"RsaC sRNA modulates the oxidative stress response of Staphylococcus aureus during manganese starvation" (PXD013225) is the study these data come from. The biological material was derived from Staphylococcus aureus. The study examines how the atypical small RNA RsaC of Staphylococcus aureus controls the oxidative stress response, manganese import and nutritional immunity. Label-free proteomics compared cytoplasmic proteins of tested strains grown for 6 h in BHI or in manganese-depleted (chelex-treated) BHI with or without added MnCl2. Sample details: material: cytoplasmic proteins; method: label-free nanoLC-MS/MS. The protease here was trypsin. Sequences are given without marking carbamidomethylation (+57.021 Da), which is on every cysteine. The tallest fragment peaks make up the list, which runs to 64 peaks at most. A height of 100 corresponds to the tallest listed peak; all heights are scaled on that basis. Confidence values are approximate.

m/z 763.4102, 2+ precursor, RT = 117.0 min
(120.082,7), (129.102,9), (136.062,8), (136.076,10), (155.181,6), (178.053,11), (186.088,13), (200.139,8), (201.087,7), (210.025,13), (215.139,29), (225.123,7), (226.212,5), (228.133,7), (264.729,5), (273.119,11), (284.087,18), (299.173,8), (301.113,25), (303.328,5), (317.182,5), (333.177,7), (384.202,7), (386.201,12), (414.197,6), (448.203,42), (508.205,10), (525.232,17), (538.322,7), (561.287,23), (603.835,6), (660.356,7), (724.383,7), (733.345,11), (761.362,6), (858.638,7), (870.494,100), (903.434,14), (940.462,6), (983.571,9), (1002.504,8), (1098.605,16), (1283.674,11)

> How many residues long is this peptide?
Peptide length = 14 residues.

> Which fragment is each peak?
* 333.177 = y_3
* 448.203 = y_4
* 561.287 = y_5
* 660.356 = y_6
* 870.494 = y_8
* 983.571 = y_9
* 1098.605 = y_10
* 1283.674 = y_12
* 129.102 = y_1-18
* 225.123 = b_2-18
* 525.232 = b_5-18
* 215.139 = a_2
* 186.088 = int GQ
* 299.173 = int LGQ
* 301.113 = int GQD
* 414.197 = int LGQD
* 538.322 = int PLVIN(+0.98)

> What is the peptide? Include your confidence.
ELGQDIPLVIN(+0.98)GEK (99%)

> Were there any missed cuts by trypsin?
There are none.

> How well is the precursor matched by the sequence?
The error is +1.5 ppm relative to the theoretical m/z of 763.4090.